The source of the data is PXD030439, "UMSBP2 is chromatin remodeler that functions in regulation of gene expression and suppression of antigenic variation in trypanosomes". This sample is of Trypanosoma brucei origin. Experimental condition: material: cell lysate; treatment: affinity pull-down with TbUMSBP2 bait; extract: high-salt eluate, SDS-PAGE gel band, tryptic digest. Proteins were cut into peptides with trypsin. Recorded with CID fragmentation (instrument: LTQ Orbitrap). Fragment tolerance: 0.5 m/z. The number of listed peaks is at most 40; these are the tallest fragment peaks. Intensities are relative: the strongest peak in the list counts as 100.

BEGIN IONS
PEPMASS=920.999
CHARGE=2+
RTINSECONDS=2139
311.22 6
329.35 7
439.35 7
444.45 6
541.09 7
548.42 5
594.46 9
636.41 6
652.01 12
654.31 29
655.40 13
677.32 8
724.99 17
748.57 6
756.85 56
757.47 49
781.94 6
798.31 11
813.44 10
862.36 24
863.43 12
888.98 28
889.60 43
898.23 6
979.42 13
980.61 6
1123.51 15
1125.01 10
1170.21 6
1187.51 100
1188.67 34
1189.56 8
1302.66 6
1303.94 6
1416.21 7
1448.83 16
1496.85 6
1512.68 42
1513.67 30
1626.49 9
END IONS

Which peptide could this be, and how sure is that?
1) SKIPLDPLDNAELM(ox)LR | 99%

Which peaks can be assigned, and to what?
311.22 b3-H2O
548.42 y4
594.46 y10^2
636.41 b6-H2O
652.01 y11^2
654.31 b6
655.40 b6 isotope
677.32 y5
756.85 y13^2
813.44 y14^2
862.36 y7
863.43 y7 isotope
979.42 b9
980.61 b9 isotope
1187.51 y10
1188.67 y10 isotope
1302.66 y11
1512.68 y13
1513.67 y13 isotope

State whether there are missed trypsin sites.
Total missed: 1 (after K2).

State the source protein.
Uncharacterized protein (Tb10.61.2850, Q388J6), residues 193 to 208.

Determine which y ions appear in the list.
y4, y5, y7, y10, y11, y13 and y14.